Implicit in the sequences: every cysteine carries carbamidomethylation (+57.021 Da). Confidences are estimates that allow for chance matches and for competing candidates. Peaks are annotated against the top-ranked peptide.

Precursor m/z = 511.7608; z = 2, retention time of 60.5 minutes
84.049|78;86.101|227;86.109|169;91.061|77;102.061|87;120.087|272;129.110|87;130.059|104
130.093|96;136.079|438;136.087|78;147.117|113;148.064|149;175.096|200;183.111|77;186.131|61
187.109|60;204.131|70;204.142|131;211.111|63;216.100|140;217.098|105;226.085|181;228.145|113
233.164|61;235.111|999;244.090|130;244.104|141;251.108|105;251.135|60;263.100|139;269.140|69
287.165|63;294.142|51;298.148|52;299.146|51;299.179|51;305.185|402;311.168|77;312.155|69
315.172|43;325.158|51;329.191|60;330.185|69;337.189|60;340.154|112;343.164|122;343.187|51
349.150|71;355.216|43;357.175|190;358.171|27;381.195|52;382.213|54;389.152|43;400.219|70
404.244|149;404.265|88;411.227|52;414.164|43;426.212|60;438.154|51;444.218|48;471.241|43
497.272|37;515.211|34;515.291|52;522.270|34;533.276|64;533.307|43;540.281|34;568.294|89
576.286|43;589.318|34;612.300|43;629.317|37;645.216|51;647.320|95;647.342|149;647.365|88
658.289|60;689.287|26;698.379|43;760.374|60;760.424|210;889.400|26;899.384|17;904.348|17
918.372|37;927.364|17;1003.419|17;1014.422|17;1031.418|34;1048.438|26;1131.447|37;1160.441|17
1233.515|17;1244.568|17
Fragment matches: y1 at 147.117; y2-NH3 at 187.109; y2 at 204.131; a2 at 235.111; b2 at 263.100; y3-H2O at 287.165; y3 at 305.185; y6-H2O 2+ at 315.172; internal NEV-H2O at 325.158; internal NEV at 343.164; internal INE at 357.175; b3-H2O at 358.171; y4 at 404.244; internal NEVT at 444.218; y5-H2O at 515.291; y5 at 533.307; y6-H2O at 629.317; y6 at 647.342; y7 at 760.424
Best hit: DFINEVTGK (0.99)
Mods: none; Calculated mass: 1021.5080 Da; Error: -1.0 ppm; Explained intensity: 33%; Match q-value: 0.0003

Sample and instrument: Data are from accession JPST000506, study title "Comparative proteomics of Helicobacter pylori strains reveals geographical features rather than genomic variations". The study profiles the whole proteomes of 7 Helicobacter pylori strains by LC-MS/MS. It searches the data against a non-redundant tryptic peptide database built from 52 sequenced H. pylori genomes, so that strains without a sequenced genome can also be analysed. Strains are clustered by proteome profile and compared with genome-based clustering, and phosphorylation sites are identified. Sample conditions: organism: Helicobacter pylori. The digest was prepared with trypsin.